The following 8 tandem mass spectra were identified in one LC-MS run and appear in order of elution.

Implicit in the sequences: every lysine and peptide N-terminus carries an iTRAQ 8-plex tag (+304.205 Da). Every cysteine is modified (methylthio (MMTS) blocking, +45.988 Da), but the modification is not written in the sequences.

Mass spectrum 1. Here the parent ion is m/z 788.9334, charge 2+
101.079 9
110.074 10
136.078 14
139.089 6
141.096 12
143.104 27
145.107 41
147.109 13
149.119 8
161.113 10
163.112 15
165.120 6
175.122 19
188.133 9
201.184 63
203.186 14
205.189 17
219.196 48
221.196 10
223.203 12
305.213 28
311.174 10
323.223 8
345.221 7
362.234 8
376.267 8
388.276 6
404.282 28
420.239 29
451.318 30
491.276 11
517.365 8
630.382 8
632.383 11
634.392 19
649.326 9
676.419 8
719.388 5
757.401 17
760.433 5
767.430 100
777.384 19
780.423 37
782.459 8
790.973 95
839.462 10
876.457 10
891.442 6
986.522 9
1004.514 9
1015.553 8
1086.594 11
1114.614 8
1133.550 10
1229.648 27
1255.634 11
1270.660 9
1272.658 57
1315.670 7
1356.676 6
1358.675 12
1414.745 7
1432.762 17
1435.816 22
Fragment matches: y1 (175.122) | y3 (345.221) | y10 (1015.553) | y11 (1086.594) | b1 (362.234) | b2 (491.276) | b7 (891.442) | y7-H2O (782.459) | y8-H2O (839.462) | y8-H2O(2+) (420.239) | precursor-NH3(2+) (780.423) | intact tag (305.213)
Top candidate: GEAGTGNVIEAVR [90%]

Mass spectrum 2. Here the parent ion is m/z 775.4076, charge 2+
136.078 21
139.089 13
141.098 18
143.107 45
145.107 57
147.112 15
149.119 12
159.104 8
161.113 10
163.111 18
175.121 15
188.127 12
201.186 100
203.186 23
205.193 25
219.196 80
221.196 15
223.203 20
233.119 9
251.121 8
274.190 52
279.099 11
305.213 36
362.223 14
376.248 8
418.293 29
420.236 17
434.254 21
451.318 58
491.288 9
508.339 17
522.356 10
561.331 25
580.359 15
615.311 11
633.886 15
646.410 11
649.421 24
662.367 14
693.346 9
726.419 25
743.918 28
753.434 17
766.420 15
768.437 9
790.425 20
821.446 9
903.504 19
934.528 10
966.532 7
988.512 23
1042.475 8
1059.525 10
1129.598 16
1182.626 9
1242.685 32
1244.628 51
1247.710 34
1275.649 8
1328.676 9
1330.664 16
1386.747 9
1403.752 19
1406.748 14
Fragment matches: y1 (451.318) | y2 (508.339) | y7 (1059.525) | b1 (491.288) | b3 (693.346) | b6 (1042.475) | intact tag (305.213)
Top candidate: WSDAYDGK [90%]

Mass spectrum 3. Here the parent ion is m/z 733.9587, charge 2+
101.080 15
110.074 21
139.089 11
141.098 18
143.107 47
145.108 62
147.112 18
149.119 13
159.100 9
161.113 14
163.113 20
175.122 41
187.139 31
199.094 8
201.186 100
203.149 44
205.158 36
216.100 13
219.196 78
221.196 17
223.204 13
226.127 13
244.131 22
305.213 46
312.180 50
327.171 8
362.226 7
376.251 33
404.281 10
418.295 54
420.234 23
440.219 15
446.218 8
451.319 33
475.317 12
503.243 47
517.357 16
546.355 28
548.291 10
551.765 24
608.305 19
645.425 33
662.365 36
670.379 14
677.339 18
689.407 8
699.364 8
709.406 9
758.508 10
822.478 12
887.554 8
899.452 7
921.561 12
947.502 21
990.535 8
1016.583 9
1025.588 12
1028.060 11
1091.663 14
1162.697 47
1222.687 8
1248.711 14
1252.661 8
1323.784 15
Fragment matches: y1 (451.319) | y3 (709.406) | y4 (822.478) | y5 (921.561) | y7 (1091.663) | b1 (376.251) | b3 (546.355) | b4 (645.425) | b5 (758.508) | b6 (887.554) | b7 (1016.583) | intact tag (305.213)
Top candidate: AGIVIEEK [90%]

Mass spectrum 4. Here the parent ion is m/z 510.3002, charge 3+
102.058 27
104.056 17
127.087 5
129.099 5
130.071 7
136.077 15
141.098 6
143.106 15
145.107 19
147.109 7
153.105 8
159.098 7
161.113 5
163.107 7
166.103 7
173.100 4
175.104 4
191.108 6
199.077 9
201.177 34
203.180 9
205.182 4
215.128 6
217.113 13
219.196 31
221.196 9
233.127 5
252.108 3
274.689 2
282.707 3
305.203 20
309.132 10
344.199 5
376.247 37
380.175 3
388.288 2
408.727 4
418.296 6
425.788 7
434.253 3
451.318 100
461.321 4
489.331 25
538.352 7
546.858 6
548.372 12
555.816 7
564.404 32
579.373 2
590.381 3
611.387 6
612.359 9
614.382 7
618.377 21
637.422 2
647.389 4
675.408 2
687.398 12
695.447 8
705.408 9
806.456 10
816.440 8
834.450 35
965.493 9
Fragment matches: y1 (451.318) | y2 (564.404) | y2(2+) (282.707) | y3 (695.447) | b1 (376.247) | b2 (489.331) | b3 (618.377) | b4 (705.408) | b5 (834.450) | b6 (965.493) | b4-H2O (687.398) | b5-H2O (816.440) | a3 (590.381) | a5 (806.456)
Top candidate: ALESEMLK [99%]

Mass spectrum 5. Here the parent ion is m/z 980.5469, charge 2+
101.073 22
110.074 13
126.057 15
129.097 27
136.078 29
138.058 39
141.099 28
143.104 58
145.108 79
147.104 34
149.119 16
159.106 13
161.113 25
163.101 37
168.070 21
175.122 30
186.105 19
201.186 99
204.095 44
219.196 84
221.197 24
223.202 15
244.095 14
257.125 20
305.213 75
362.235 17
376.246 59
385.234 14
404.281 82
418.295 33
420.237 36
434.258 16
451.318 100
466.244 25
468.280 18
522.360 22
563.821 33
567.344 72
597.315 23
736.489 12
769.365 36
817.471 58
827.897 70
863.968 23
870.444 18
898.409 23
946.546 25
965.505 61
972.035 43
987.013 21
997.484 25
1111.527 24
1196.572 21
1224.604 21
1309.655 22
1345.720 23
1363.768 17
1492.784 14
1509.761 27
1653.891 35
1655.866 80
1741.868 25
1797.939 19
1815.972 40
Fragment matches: y1 (451.318) | y2 (522.360) | y4 (736.489) | y10 (1363.768) | b1 (468.280) | b2 (597.315) | b4 (769.365) | b5 (898.409) | b6 (997.484) | b7 (1111.527) | b8 (1224.604) | b11 (1509.761) | precursor-NH3(2+) (972.035) | immonium Y (136.078) | intact tag (305.213)
Top candidate: YEGDEVNLTLAK [99%]

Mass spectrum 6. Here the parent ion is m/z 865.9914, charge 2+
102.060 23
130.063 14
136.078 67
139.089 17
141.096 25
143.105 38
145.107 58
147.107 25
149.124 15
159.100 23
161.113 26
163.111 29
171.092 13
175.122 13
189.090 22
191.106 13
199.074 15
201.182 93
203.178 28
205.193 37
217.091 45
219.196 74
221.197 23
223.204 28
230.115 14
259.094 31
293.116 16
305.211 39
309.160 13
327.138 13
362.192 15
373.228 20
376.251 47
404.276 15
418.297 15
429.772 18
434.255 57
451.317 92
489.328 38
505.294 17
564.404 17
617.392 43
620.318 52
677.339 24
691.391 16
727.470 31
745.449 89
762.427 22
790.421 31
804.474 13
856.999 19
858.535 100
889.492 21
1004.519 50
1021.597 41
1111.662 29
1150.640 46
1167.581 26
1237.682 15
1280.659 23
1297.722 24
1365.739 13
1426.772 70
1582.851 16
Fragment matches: y1 (451.317) | y2 (564.404) | y3 (727.470) | y7 (1111.662) | y9 (1297.722) | b1 (434.255) | b2 (505.294) | b3 (620.318) | b4 (677.339) | b5 (790.421) | b6 (889.492) | b7 (1004.519) | b8 (1167.581) | b9 (1280.659) | a5 (762.427) | immonium Y (136.078) | intact tag (305.211)
Top candidate: EADGIVDYLK [99%]

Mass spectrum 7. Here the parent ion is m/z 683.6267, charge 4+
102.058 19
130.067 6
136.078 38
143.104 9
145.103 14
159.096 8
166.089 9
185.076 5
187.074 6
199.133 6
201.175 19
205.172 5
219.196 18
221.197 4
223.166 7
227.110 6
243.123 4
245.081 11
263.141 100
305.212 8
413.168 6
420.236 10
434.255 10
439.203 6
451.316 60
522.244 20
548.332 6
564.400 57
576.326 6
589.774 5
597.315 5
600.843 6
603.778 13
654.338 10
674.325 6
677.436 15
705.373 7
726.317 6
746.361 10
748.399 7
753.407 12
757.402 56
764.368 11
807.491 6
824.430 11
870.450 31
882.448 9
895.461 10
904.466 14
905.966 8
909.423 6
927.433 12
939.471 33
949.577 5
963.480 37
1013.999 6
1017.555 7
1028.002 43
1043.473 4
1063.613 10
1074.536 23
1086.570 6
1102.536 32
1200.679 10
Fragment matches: y1 (451.316) | y2 (564.400) | b4 (807.491) | b6 (949.577) | b7 (1063.613) | b8 (1200.679) | b8(2+) (600.843) | b11(2+) (757.402) | b13(2+) (870.450) | b14(2+) (905.966) | b15(2+) (963.480) | b16(2+) (1028.002) | b11-H2O(2+) (748.399) | DPEA internal (413.168) | intact tag (305.212)
Top candidate: FIIEAANHPTDPEADEILK [99%]

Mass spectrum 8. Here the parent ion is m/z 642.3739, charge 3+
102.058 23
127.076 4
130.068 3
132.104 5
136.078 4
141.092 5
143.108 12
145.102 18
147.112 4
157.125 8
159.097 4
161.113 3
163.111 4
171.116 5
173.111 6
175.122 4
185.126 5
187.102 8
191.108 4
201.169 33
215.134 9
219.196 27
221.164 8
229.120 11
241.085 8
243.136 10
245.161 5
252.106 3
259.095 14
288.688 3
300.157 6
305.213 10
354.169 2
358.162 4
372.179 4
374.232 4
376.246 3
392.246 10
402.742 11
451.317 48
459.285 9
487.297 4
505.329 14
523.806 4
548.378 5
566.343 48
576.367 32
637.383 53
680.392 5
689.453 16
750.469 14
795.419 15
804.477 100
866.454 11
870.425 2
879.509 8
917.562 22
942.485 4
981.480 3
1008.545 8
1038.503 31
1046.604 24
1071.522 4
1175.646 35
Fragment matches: y1 (451.317) | y2 (566.343) | y3 (637.383) | y4 (750.469) | y5 (879.509) | y6 (1008.545) | b1 (392.246) | b2 (505.329) | b3 (576.367) | b4 (689.453) | b5 (804.477) | b6 (917.562) | b7 (1046.604) | b8 (1175.646) | LD internal (229.120) | IE internal (243.136) | EE internal (259.095) | ALD internal (300.157) | IEE-H2O internal (354.169) | DIE internal (358.162) | IEE internal (372.179) | intact tag (305.213)
Top candidate: SLALDIEELADK [99%]

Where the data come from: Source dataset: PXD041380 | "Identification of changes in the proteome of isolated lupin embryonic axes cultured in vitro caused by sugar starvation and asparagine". The study's record names Lupinus albus and Lupinus mutabilis. Conditions of this sample: material: embryonic axes; time: 96 h in vitro culture; medium: Heller medium. Cleaved with trypsin. The mass spectrometer used for acquisition was Q Exactive.